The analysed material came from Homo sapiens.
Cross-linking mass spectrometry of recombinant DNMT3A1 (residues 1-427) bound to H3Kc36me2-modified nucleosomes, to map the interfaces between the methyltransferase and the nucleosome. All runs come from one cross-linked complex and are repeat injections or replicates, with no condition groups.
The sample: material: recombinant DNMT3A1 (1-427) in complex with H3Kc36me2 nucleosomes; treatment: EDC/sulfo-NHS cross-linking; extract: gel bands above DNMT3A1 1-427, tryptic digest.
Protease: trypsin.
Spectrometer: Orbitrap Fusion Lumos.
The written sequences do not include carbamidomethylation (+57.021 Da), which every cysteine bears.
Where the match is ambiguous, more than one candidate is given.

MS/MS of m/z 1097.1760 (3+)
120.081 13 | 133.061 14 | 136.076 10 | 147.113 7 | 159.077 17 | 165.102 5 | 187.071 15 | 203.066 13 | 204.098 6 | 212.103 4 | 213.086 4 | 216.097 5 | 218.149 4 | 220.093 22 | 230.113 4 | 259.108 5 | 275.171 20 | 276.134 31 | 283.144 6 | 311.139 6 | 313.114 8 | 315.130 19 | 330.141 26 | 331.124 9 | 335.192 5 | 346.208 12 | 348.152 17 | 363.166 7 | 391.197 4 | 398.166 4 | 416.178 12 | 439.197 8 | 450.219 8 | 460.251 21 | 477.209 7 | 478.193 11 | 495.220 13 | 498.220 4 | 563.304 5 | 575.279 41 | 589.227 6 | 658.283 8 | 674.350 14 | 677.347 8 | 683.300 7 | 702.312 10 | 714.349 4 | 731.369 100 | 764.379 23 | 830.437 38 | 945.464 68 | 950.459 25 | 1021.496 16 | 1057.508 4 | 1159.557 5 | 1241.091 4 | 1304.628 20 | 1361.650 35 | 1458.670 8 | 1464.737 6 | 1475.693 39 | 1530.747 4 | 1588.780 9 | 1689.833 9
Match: YSIAEAAFNKGETAM[Oxidation]TINGPWAWSNIDTSK
Match confidence: fairly high
Molecular formula: C146H217N37O48S; Source protein: Maltose/maltodextrin-binding periplasmic protein (malE, P0AEX9); Residues: 236-265; Precursor neutral mass: 3288.506 Da; Cleavage: one end was not made by the enzyme; Stretches of unproven order: Y1-M15, P20-W21, T28-S29
Identified fragments:
120.081	F immonium
136.076	Y immonium
147.113	y1
335.192	y3
450.219	y4
563.304	y5
677.347	y6
764.379	y7
950.459	y8
1021.496	y9
1304.628	y11
1361.650	y12
1458.670	y13-NH3
1475.693	y13
1588.780	y14
1689.833	y15